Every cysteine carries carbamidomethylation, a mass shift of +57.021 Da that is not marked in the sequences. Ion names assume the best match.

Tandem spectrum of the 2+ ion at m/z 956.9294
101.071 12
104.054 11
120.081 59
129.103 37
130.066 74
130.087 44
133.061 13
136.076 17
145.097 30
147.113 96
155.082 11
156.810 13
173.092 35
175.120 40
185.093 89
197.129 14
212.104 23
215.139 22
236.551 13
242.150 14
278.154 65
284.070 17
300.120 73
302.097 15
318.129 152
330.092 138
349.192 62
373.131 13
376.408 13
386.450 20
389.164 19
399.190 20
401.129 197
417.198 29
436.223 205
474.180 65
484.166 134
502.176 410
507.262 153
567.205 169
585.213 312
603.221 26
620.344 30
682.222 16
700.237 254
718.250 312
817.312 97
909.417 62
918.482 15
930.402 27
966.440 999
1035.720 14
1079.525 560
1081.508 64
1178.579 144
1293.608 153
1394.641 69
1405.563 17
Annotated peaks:
147.113  y1+ +K
278.154  y2+ +M
349.192  y3+ +A
436.223  y4+ +S
507.262  y5+ +A
620.344  y6+ +I
909.417  y8+ +CE
966.440  y9+ +G
1079.525  y10+ +I
1293.608  y12+ +DV
129.103  y1-H2O+
130.087  y1-NH3+
145.097  internal AT-CO
155.082  internal AT-H2O
173.092  internal AT
300.120  internal TTD-H2O
318.129  internal TTD
389.164  internal ATTD
417.198  internal TTDV
104.054  imm(M)
Peptide call: CWATTDVIGCEIASAMK (confidence 95%)
Mass error: -4.5 ppm; Matched intensity: 49%; Bond coverage: 10 of 16; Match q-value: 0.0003; Protein's organism: Trypanosoma brucei; Neutral mass: 1911.844 Da

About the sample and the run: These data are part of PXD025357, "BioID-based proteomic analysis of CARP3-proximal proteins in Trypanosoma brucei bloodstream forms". Species sampled: Trypanosoma brucei. Sample details: material: cells; time: bloodstream form. Proteolysis: trypsin. Instrument | Q Exactive. Multiply charged fragments may be listed at their singly charged m/z, since the data were charge-deconvoluted.